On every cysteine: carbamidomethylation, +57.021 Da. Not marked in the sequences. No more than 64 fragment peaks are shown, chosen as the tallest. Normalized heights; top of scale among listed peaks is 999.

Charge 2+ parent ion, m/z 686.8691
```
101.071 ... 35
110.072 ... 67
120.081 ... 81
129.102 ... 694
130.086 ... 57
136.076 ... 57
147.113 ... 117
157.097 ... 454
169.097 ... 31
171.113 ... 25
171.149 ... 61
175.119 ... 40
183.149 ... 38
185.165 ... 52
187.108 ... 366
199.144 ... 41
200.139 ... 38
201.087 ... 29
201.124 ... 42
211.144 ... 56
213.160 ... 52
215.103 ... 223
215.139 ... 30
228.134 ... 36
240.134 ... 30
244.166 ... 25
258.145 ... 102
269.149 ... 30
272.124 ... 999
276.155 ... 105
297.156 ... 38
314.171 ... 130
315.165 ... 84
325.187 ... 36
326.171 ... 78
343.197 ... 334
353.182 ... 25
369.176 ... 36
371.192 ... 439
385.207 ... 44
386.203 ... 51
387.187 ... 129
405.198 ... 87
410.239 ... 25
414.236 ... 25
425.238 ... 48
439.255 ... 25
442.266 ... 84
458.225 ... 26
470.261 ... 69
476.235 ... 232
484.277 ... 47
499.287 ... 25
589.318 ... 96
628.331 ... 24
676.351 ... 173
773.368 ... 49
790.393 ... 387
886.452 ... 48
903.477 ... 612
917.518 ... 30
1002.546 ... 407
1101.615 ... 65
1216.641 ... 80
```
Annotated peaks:
147.113 y(1) +K
276.155 y(2) +E
405.198 y(3) +E
476.235 y(4) +A
589.318 y(5) +L
676.351 y(6) +S
790.393 y(7) +N
903.477 y(8) +L
1002.546 y(9) +V
1101.615 y(10) +V
1216.641 y(11) +D
157.097 b(2) +GV
272.124 b(3) +D
371.192 b(4) +V
470.261 b(5) +V
130.086 y(1)-17
258.145 y(2)-18
387.187 y(3)-18
458.225 y(4)-18
773.368 y(7)-17
886.452 y(8)-17
353.182 b(4)-18
129.102 a(2)
343.197 a(4)
442.266 a(5)
171.149 internal VV-28
185.165 internal VL-28
187.108 internal VD-28
199.144 internal VV
200.139 internal LN-28
201.087 internal AE
201.124 internal SL
213.160 internal VL
215.103 internal VD
228.134 internal LN
297.156 internal LNS-18
314.171 internal VDV
315.165 internal LNS
386.203 internal NSLA
414.236 internal VLNS
Assignment: GVDVVLNSLAEEK - firm
Formula: C59H101N15O22
Backbone bonds with an ion: 11 of 12
Measured neutral mass: 1371.724 Da
Order not fixed by the main ion series: G1-V2

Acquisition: Sample from Dicentrarchus labrax. Sample conditions: material: liver; time: 85 days of feeding. Protease used: trypsin. The measurements were made on Q Exactive.